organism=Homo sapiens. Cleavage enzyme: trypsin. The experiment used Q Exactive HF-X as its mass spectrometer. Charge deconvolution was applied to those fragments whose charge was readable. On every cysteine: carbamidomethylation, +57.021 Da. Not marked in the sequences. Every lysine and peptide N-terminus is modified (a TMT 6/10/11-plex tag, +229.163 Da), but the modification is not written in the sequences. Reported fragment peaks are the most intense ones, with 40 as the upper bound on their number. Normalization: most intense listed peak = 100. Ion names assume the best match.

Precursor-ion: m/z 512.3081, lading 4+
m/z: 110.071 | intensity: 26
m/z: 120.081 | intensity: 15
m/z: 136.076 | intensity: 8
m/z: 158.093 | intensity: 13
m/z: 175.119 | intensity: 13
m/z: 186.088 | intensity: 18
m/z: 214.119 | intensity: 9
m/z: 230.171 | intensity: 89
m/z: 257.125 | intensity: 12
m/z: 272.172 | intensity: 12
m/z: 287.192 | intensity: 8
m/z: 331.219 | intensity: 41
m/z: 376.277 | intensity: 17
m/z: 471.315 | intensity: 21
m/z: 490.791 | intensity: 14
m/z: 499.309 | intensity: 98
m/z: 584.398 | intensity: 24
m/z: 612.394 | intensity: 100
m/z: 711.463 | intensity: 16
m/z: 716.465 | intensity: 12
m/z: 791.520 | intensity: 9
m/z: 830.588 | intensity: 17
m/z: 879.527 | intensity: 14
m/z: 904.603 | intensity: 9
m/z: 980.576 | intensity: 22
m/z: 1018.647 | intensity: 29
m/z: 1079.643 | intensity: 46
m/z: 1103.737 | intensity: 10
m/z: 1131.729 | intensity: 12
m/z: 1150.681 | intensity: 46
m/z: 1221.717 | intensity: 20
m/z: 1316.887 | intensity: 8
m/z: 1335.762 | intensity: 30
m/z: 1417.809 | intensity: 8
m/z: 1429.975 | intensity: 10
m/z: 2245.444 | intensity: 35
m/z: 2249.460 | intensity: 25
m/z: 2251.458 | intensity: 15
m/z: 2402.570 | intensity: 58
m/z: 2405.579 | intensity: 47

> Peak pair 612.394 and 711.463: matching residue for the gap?
They sit 99.069 apart, and that matches valine (V) (residue mass 99.068).

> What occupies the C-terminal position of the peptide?
Arginine, symbol R.

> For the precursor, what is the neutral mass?
First m/z − 1.00728, then × 4: 2045.203 Da.

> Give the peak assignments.
175.119 = y1, 272.172 = y2, 716.465 = y4, 879.527 = y5, 980.576 = y6, 490.791 = y6++, 1079.643 = y7, 1150.681 = y8, 1221.717 = y9, 1335.762 = y10, 331.219 = b1, 499.309 = b3, 612.394 = b4, 711.463 = b5, 158.093 = y1-NH3, 471.315 = a3, 584.398 = a4, 186.088 = internal NA, 214.119 = internal VN, 257.125 = internal NAA, 136.076 = imm Y, 230.171 = whole tag

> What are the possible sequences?
TPALVNAAVTYSKPR
Assignment confidence: 0.99
Alternatives: none

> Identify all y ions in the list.
y1, y2, y4, y5, y6, y7, y8, y9 and y10.